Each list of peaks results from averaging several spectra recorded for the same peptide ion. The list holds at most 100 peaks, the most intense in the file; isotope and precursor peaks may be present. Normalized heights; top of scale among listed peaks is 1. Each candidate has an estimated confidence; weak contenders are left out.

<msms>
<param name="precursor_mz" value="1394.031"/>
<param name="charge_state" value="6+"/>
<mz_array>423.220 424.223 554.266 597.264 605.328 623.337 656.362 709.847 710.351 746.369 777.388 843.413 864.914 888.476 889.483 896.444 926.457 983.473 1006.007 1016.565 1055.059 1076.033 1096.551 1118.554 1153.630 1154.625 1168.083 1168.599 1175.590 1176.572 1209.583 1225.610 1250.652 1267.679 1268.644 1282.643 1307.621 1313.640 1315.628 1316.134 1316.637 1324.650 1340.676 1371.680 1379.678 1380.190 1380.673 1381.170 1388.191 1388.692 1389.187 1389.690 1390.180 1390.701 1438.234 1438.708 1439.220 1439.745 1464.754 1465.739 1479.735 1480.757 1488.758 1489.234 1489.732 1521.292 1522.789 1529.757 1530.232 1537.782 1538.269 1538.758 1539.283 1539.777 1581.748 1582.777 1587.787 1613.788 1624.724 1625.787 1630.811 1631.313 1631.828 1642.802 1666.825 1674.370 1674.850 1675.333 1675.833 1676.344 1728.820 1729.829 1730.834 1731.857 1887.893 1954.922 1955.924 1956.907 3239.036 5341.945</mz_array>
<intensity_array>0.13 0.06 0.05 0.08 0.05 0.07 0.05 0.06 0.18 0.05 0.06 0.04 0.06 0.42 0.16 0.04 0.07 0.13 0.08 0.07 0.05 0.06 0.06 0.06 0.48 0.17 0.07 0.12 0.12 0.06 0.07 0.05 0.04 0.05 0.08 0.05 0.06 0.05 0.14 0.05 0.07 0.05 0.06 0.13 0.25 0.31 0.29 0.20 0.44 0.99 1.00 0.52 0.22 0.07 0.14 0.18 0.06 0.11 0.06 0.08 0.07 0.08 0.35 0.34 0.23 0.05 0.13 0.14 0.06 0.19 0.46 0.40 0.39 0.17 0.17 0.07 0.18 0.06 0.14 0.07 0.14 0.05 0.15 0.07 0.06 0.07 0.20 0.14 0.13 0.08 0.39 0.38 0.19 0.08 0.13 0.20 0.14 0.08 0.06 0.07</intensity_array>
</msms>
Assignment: STSGGTAALGC[+57.0215]LVKDYFPEPVTVSWNSGALTSGVHTFPAVLQSSGLYSLSSVVTVPSSSLGTQTYIC[+57.0215]NVN[+0.9840]HKPSNTKVDK
Confidence: 0.35
Alternatives: STSGGTAALGC[+57.0215]LVKDYFPEPVTVSWNSGALTSGVHTFPAVLQSSGLYSLSSVVTVPSSSLGTQ[+0.9840]TYIC[+57.0215]NVNHKPSNTKVDK (0.15); STSGGTAALGC[+57.0215]LVKDYFPEPVTVSWNSGALTSGVHTFPAVLQSSGLYSLSSVVTVPSSSLGTQTYIC[+57.0215]N[+0.9840]VNHKPSNTKVDK (0.10)
The doubt is over which residue is modified.
Matched peaks (top candidate): 423.220 -> int(PEPV); 424.223 -> int(PEPV) iso1; 554.266 -> int(KDYF); 623.337 -> int(PEPVTV); 709.847 -> b(15)++; 746.369 -> b(9); 864.914 -> b(17)++; 888.476 -> y(8); 889.483 -> y(8) iso1; 1016.565 -> y(9); 1076.033 -> b(21)++; 1153.630 -> y(10); 1154.625 -> y(10) iso1; 1175.590 -> b(13); 1209.583 -> y(21)++; 1250.652 -> y(11)-H2O; 1268.644 -> y(11); 1379.678 -> y(25)-H2O++; 1380.190 -> y(25)-H2O++ iso1; 1380.673 -> y(25)-H2O++ iso2; 1381.170 -> y(25)-H2O++ iso3; 1388.692 -> y(25)++; 1389.187 -> y(25)++ iso1; 1389.690 -> y(25)++ iso2; 1390.180 -> y(25)++ iso3; 1438.234 -> y(26)++; 1464.754 -> y(13)-NH3; 1465.739 -> y(13)-NH3 iso1; 1479.735 -> y(27)-H2O++; 1488.758 -> y(27)++; 1529.757 -> y(28)-NH3++; 1538.269 -> y(28)++; 1538.758 -> y(28)++ iso1; 1539.283 -> y(28)++ iso2; 1539.777 -> y(28)++ iso3; 1581.748 -> b(16); 1582.777 -> b(16) iso1; 1587.787 -> y(29)++; 1624.724 -> y(14)-NH3; 1674.850 -> y(31)++; 1675.333 -> y(31)++ iso1; 1675.833 -> y(31)++ iso2; 1676.344 -> y(31)++ iso3; 1728.820 -> b(17); 1729.829 -> b(17) iso1; 1730.834 -> b(17) iso2; 1731.857 -> b(17) iso3; 1954.922 -> b(19); 1955.924 -> b(19) iso1; 1956.907 -> b(19) iso2

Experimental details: Note that fragmentation was by HCD.